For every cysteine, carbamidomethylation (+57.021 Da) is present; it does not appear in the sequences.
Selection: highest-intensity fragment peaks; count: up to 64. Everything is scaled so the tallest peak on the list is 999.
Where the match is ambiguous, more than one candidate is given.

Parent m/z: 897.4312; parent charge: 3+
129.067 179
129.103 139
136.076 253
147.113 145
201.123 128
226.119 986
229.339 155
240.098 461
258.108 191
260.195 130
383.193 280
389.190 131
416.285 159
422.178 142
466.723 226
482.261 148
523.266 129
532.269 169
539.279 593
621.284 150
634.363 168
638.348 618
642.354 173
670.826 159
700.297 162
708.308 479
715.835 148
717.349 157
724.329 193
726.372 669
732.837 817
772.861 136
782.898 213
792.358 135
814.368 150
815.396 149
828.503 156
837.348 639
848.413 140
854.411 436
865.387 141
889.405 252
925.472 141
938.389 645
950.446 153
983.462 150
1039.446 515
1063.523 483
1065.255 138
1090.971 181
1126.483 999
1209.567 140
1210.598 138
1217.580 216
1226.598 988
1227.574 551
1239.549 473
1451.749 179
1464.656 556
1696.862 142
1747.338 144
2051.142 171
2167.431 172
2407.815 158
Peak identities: 422.178 is y3 | 621.284 is y5 | 708.308 is y6 | 837.348 is y7 | 938.389 is y8 | 1039.446 is y9 | 1126.483 is y10 | 1239.549 is y11 | 1464.656 is y13 | 732.837 is y13++ | 814.368 is y14++ | 854.411 is y22+++ | 258.108 is b2 | 700.297 is b6 | 950.446 is b8 | 1063.523 is b9 | 532.269 is b9++ | 1226.598 is b10 | 782.898 is b13++ | 724.329 is y13-NH3++ | 240.098 is b2-H2O | 466.723 is b8-H2O++ | 523.266 is b9-H2O++ | 1209.567 is b10-NH3 | 717.349 is b12-H2O++ | 983.462 is b17-NH3++ | 201.123 is internal-LS | 226.119 is internal-PQ | 136.076 is imm Y
Match: EQAAYHLHIYPQLSTTESQASCR
Probability correct: 99%
PTMs: only the fixed ones | Monoisotopic mass: 2689.2555 Da | Error: +6.1 ppm | Protein match: Unconventional myosin-IXb (MYO9B, Q13459) | Position in protein: 13-35 | Organism: Homo sapiens | Observed mass: 2689.272 Da

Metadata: Sample source (organism): Homo sapiens. Sample conditions: material: cell line; strain: TOV112DR. Enzymatic digestion was performed using trypsin. Which fragmentation method? HCD.